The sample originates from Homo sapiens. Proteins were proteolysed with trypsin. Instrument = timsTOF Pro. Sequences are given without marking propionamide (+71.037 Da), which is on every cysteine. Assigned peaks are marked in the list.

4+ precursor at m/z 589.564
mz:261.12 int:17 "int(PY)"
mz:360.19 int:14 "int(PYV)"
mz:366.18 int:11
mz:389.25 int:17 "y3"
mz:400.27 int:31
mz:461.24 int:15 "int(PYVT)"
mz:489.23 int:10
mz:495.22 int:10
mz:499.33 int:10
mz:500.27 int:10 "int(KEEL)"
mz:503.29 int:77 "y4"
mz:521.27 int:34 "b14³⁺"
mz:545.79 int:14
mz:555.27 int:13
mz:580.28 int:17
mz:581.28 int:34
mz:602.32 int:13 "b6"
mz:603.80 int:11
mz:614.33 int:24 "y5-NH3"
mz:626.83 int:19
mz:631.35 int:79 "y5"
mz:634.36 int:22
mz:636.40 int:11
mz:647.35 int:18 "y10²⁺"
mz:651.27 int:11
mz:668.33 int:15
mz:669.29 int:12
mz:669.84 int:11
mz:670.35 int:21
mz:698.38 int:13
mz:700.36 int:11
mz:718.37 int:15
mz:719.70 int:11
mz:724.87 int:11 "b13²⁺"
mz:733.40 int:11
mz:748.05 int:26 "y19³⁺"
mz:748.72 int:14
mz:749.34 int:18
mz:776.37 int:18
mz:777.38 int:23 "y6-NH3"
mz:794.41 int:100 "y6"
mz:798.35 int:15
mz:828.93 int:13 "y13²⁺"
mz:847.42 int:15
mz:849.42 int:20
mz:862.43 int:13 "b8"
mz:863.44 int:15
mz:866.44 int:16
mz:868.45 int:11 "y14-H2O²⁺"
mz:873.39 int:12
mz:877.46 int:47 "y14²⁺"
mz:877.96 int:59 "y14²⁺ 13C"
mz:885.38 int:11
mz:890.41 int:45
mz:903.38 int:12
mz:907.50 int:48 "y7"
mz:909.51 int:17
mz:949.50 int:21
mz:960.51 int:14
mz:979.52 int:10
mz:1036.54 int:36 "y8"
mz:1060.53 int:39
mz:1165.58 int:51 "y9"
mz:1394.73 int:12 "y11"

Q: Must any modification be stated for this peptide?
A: No, none to report.

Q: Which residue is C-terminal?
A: Arginine (R).

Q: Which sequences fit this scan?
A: LSSEGKPYVTKEELYQNLTR [99%]